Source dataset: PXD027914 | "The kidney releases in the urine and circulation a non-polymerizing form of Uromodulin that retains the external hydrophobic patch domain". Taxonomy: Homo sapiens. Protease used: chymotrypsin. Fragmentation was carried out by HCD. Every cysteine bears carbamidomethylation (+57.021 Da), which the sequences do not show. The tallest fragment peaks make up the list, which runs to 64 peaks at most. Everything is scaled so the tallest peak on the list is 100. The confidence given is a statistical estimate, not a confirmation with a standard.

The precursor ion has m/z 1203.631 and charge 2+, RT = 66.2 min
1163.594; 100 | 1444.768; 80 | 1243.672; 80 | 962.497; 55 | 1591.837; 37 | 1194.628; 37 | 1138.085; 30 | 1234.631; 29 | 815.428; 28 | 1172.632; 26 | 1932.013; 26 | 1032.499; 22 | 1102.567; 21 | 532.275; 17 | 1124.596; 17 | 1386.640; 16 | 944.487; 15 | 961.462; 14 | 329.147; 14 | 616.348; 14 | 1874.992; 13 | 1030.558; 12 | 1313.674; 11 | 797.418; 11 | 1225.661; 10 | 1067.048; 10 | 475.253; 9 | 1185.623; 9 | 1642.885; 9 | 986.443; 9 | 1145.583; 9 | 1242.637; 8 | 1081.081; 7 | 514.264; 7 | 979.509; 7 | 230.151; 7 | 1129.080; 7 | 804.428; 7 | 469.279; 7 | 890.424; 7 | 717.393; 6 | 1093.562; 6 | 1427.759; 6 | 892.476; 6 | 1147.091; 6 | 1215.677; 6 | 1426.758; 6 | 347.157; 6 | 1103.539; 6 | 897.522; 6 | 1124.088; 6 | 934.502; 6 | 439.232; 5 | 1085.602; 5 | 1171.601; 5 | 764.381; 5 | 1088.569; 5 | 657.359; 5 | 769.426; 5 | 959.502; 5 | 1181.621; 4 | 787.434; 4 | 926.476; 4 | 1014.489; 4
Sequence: SASTKGPSVFPLAPSSKSTSGGTAAL 0.99
Molecular formula: C104H172N28O37
Matched intensity: 80%
Precursor neutral mass: 2405.247 Da
Order not fixed by the main ion series: S1-A2, P7-V9, P11-L12, P14-S15, S18-S20, G21-T23
Peak annotations: int TK (230.151) | b4-H2O (329.147) | b4 (347.157) | b5 (475.253) | b6-H2O (514.264) | b6 (532.275) | y9 (764.381) | a9 (787.434) | b9-H2O (797.418) | b9 (815.428) | y10 (892.476) | a10 (934.502) | b10-H2O (944.487) | b20^2+ (959.502) | b10 (962.497) | y11 (979.509) | y22^2+ (1030.558) | b23^2+ (1067.048) | y23^2+ (1081.081) | b24-H2O^2+ (1093.562) | b24^2+ (1102.567) | y24^2+ (1124.596) | b25-H2O^2+ (1129.080) | b25^2+ (1138.085) | y13-H2O (1145.583) | y13 (1163.594) | b12 (1172.632) | prec-H2O^2+ (1194.628) | a13 (1215.677) | b13-H2O (1225.661) | y14 (1234.631) | b13 (1243.672) | y16-H2O (1426.758) | b15 (1427.759) | y16 (1444.768) | y17 (1591.837) | b17 (1642.885) | y20 (1874.992) | y21 (1932.013)